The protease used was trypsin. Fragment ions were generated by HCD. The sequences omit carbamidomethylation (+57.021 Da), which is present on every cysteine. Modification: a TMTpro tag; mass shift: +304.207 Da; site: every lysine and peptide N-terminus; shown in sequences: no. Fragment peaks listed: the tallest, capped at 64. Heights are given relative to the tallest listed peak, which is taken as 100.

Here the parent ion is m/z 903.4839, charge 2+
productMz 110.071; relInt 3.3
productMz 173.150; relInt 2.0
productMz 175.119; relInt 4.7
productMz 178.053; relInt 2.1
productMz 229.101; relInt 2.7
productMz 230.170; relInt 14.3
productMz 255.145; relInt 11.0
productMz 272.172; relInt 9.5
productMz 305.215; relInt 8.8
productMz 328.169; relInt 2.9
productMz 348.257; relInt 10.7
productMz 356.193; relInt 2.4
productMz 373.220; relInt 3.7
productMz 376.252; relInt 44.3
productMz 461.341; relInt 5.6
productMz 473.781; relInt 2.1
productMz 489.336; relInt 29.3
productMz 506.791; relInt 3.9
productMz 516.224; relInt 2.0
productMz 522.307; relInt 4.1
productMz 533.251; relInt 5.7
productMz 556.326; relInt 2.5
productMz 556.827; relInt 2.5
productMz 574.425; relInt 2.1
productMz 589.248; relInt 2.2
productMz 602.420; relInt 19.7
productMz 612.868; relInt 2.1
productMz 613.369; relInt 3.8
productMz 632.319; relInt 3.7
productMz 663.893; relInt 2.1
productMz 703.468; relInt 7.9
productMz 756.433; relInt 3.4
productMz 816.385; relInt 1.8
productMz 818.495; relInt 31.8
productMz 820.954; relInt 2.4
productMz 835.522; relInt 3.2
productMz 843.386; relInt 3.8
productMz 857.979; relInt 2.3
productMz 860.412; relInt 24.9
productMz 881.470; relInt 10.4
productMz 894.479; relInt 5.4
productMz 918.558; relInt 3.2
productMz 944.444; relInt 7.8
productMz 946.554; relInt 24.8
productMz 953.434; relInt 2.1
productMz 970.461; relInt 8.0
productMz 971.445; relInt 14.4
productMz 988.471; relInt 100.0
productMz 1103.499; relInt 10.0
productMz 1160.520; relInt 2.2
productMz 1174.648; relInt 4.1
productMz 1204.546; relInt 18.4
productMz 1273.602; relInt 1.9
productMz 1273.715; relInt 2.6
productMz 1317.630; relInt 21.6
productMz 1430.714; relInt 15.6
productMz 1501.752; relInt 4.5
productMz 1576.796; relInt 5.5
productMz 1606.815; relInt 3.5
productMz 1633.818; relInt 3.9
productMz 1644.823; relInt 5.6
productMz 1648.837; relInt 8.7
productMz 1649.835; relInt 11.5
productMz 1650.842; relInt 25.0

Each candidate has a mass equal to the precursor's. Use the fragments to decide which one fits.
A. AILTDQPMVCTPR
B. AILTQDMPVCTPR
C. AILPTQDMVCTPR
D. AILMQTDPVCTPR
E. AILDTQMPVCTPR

A

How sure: confident
Peak identities: 175.119: y1; 229.101: int(PM); 255.145: y2-NH3; 272.172: y2; 305.215: intact tag; 328.169: int(PMV); 348.257: a1; 356.193: y3-NH3; 373.220: y3; 376.252: b1; 461.341: a2; 489.336: b2; 516.224: y4-NH3; 533.251: y4; 574.425: a3; 589.248: int(PMVCT); 602.420: b3; 632.319: y5; 703.468: b4; 818.495: b5; 843.386: y7-NH3; 860.412: y7; 894.479: parent-H2O^2; 918.558: a6; 946.554: b6; 970.461: y8-H2O; 971.445: y8-NH3; 988.471: y8; 1103.499: y9; 1174.648: b8; 1204.546: y10; 1273.715: b9; 1317.630: y11; 1430.714: y12